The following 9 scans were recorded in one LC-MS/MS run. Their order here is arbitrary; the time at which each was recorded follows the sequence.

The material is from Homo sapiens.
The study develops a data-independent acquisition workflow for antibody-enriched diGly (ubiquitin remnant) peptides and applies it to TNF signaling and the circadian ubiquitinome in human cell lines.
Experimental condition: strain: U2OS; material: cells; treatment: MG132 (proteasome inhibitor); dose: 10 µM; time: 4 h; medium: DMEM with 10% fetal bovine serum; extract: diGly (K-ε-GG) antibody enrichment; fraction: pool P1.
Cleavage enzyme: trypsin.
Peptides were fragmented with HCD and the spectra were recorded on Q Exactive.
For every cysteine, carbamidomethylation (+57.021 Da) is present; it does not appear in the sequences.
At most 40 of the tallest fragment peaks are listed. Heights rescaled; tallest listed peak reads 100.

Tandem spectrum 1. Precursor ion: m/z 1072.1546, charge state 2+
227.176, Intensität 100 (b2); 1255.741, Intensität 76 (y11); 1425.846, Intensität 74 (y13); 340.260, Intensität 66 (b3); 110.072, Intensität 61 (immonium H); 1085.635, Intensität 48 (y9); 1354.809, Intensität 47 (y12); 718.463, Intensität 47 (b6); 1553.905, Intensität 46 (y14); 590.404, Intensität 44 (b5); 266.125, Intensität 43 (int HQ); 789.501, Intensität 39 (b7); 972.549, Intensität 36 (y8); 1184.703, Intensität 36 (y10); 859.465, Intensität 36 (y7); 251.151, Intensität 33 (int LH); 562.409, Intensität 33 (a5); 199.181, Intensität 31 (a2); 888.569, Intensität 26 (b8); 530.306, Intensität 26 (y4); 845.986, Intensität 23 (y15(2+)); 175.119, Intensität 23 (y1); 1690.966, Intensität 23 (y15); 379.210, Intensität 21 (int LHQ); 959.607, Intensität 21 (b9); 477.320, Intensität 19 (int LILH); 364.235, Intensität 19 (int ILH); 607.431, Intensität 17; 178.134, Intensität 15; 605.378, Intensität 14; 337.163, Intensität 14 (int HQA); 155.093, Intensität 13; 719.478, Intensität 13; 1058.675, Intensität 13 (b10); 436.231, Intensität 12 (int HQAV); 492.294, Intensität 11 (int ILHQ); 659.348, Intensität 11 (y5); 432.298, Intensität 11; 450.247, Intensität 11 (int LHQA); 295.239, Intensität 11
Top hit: LLILHQAVAVILSLEQQVR (confidence 0.99)
Recorded at 108.2 min

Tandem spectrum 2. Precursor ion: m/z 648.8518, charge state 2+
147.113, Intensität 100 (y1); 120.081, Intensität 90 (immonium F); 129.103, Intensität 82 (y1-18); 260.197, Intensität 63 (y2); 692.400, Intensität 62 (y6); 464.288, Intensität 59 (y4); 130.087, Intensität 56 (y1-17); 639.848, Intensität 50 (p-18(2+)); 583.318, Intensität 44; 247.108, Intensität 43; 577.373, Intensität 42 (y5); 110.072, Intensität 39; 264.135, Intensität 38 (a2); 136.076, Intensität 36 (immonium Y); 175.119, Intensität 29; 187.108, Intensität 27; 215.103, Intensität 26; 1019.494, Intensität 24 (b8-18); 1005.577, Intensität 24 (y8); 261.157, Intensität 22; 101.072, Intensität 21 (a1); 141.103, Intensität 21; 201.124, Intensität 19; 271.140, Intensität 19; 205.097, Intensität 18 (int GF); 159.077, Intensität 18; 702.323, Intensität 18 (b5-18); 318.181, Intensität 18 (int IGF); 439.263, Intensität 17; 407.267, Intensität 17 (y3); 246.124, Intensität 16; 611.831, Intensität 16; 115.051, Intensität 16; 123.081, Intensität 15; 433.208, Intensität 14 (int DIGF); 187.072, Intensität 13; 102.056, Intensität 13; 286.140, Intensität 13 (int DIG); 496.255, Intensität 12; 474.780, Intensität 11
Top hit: QYAK[GG]DIGFIK (confidence 0.99)
Recorded at 52.1 min

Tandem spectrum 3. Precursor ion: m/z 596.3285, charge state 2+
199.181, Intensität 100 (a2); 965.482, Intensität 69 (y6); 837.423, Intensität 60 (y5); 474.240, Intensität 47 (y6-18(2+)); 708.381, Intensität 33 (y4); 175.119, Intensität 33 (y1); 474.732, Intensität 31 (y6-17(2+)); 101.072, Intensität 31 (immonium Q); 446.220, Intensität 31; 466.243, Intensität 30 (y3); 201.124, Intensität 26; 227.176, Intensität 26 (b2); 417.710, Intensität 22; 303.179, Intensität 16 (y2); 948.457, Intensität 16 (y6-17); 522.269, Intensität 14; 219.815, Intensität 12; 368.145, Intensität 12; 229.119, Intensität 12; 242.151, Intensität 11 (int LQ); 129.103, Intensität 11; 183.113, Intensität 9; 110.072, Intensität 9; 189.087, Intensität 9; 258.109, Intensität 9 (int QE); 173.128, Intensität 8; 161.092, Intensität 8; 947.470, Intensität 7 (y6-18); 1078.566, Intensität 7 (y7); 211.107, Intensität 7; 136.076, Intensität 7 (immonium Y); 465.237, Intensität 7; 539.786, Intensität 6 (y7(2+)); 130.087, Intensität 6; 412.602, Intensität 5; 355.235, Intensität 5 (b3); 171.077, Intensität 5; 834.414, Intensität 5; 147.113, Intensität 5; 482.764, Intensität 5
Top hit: LLQEK[GG]YQR (confidence 0.99)
Recorded at 22.3 min

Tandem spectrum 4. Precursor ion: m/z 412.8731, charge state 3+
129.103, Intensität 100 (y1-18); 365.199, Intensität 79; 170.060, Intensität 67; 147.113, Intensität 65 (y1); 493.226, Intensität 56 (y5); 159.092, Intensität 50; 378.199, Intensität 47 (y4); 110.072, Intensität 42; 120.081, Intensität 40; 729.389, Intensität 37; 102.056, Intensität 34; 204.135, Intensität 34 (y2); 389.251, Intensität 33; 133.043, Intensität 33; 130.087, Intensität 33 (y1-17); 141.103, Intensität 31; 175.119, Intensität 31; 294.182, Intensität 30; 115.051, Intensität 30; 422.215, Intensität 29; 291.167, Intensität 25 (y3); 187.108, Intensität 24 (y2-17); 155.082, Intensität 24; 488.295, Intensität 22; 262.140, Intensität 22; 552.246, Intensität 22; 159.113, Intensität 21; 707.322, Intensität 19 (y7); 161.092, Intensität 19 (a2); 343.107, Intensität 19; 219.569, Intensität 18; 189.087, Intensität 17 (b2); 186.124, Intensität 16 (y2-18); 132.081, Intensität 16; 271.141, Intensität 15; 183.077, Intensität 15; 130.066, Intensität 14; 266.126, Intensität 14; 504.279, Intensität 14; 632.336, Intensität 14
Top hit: TSK[GG]VDVDSSGK (confidence 0.99)
Recorded at 14.5 min

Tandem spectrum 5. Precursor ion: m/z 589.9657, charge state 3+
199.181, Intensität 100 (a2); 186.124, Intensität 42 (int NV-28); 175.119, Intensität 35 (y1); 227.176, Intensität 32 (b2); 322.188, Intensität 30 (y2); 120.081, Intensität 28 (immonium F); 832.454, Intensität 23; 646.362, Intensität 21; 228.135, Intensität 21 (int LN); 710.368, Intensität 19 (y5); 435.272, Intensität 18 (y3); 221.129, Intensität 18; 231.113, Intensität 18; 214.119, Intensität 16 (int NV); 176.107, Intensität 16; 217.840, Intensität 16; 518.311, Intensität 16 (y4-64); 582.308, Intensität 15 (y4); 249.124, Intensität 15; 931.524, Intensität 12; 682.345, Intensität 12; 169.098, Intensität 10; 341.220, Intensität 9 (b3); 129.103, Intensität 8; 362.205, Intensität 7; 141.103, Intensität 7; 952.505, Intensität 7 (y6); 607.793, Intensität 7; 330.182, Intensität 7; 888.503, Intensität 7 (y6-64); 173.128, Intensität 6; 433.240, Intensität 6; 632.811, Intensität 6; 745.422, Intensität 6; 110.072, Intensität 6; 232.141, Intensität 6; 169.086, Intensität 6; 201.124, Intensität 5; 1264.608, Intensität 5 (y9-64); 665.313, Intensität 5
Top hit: ILNVDNM[Oxidation]K[GG]QM[Oxidation]IFR (confidence 0.99)
Further peaks fit a co-eluting peptide: FTVSVNVAAGSK, charge 2, m/z 590.32; its peaks: 249.124 [b2] | 362.205 [y4] | 433.240 [y5] | 745.422 [y8] | 832.454 [y9] | 931.524 [y10]
Recorded at 60.2 min

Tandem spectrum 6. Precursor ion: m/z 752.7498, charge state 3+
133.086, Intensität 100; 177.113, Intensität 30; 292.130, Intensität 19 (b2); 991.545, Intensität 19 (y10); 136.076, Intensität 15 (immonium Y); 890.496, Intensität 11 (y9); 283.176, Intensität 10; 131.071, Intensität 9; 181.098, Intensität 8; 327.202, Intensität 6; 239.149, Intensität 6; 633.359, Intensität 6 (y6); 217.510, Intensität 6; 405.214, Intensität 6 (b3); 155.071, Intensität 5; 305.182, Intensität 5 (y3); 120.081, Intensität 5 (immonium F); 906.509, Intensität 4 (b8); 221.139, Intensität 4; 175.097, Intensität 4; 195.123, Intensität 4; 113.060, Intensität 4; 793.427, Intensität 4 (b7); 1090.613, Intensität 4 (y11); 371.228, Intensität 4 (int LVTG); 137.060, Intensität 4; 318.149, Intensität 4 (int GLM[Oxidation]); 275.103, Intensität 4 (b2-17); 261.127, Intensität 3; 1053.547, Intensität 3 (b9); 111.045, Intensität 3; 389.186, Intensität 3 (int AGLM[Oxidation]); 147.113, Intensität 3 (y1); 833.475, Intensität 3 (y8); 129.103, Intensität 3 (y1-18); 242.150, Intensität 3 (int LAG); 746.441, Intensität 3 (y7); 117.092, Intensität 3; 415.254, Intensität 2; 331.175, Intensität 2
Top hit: YQLFLAGLM[Oxidation]LVTGSINTLSAK (confidence 0.99)
Recorded at 109.0 min

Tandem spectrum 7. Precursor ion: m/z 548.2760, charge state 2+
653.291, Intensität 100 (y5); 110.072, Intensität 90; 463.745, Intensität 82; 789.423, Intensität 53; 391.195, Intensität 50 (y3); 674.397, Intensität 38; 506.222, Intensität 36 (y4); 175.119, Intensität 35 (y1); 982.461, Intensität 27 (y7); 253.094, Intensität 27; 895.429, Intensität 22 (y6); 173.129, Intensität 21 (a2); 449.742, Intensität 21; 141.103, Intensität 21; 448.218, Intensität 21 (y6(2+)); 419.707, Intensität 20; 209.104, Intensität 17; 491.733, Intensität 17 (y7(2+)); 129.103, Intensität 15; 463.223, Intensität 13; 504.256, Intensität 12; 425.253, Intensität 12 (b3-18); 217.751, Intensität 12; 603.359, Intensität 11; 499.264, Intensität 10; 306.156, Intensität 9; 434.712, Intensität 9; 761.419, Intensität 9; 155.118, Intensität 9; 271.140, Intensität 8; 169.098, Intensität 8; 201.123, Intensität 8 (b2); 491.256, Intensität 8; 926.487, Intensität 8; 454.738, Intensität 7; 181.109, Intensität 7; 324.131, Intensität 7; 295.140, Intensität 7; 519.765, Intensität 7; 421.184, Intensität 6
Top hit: LSK[GG]FDSER (confidence 0.99)
Recorded at 19.3 min

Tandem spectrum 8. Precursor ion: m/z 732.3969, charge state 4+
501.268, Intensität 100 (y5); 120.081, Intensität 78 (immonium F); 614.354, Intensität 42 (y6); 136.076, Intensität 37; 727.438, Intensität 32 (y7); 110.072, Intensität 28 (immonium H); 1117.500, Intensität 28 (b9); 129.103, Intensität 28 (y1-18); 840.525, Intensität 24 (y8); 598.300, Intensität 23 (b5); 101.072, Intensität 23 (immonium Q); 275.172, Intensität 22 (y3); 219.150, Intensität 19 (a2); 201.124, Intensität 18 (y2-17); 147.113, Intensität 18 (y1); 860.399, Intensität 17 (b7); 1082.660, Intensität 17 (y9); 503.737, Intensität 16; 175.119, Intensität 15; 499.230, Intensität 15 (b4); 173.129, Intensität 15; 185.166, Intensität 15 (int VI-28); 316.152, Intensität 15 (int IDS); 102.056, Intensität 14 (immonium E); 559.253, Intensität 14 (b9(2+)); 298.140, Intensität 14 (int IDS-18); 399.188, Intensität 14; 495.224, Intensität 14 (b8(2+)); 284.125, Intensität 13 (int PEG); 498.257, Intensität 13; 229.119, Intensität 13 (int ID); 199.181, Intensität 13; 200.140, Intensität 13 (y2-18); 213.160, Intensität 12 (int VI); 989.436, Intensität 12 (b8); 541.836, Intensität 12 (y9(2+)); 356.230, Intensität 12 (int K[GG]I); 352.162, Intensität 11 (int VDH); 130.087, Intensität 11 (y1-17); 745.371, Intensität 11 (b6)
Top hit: FVDHVFDEQVIDSLTVK[GG]IILPEGAK (confidence 0.99)
Recorded at 96.9 min

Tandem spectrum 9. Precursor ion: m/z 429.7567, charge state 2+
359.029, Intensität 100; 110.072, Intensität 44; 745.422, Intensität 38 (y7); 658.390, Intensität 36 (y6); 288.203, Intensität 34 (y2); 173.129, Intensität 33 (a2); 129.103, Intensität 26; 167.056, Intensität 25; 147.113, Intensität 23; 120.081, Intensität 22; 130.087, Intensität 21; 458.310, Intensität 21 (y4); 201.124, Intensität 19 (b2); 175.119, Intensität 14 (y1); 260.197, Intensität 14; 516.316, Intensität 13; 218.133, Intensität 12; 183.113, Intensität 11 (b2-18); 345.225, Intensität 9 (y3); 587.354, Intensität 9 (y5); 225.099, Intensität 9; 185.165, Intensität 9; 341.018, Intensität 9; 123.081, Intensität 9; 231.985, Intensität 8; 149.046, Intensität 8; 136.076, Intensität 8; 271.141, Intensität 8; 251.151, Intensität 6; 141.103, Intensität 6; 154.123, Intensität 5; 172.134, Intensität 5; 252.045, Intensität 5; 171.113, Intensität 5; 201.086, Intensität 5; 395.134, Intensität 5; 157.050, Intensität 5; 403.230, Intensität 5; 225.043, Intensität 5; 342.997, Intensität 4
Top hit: LSAELGLR (confidence 0.99)
Recorded at 52.9 min